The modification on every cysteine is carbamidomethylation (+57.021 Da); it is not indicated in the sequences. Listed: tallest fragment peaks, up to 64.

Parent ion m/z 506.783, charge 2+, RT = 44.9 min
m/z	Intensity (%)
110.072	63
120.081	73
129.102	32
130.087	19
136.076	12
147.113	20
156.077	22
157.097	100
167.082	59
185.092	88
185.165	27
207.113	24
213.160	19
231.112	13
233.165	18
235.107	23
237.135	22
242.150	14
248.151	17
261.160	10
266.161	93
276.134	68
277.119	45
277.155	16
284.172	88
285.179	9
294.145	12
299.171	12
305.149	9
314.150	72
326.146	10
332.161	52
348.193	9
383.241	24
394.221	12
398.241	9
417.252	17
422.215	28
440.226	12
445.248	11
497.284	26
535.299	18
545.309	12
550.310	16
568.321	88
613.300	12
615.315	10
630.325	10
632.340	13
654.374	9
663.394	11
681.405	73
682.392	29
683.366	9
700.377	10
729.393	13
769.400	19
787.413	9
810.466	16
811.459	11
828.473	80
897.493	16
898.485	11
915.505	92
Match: PSFLANVHK
Posterior probability: 99%
Next best: none found
Chemical formula: C47H73N13O12; Calculated monoisotopic mass: 1011.5502 Da; Intensity explained: 73%; Source protein: N-acetylgalactosamine kinase (GALK2, Q01415); Protein positions: 418-426; Taxon: Homo sapiens; Neutral mass: 1011.551 Da; Order taken from the database: none
Fragment ions: 110.072 H immonium, 120.081 F immonium, 129.102 y1-18, 130.087 y1-17, 147.113 y1, 157.097 a2, 167.082 b2-18, 185.092 b2, 207.113 int. SF-28, 233.165 int. FL-28, 235.107 int. SF, 237.135 int. VH, 261.160 int. FL, 266.161 y2-18, 284.172 y2, 299.171 int. LAN, 314.150 b3-18, 332.161 b3, 348.193 int. SFL, 383.241 y3, 398.241 int. LANV, 417.252 a4, 422.215 int. ANVH, 445.248 b4, 497.284 y4, 568.321 y5, 613.300 b6-17, 630.325 b6, 681.405 y6, 729.393 b7, 828.473 y7, 897.493 y8-18, 898.485 y8-17, 915.505 y8

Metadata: The biological material was derived from Homo sapiens. Fragmentation = HCD.